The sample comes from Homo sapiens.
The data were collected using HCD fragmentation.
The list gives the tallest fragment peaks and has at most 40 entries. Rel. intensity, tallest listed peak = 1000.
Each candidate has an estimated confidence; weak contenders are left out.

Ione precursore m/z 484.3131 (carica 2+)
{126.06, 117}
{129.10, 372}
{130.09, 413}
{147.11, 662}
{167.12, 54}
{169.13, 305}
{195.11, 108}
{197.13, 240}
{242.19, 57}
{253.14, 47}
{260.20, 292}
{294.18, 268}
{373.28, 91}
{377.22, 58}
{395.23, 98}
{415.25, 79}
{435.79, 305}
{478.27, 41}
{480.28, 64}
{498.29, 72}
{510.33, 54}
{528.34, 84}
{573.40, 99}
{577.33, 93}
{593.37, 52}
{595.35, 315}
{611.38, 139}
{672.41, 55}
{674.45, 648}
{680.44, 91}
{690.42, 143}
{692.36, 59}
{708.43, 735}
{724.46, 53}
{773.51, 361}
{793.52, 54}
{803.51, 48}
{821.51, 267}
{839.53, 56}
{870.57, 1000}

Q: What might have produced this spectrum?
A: PPVTTVLIK
Assignment confidence: confident

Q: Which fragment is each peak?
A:
870.57 y8
708.43 b7
147.11 y1
674.45 y6
130.09 y1-NH3
129.10 y1-H2O
773.51 y7
595.35 b6
169.13 internal PV-CO
435.79 y8^2+
260.20 y2
294.18 b3
821.51 b8
197.13 internal PV
690.42 b7-H2O
611.38 internal PVTTVL
195.11 b2
573.40 y5
395.23 b4
577.33 b6-H2O
680.44 a7
373.28 y3
415.25 internal TTVL
498.29 internal PVTTV
377.22 b4-H2O
242.19 y2-H2O
793.52 a8
167.12 a2
803.51 b8-H2O
478.27 b5-H2O

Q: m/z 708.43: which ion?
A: m/z 708.43, ion b7, the first 7 residues (PPVTTVL), charge 1+.

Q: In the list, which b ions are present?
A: b2, b3, b4, b6, b7 and b8.

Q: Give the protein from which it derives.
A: Amyloid-beta A4 precursor protein-binding family A member 2 (APBA2, Q99767), residues 655 to 663.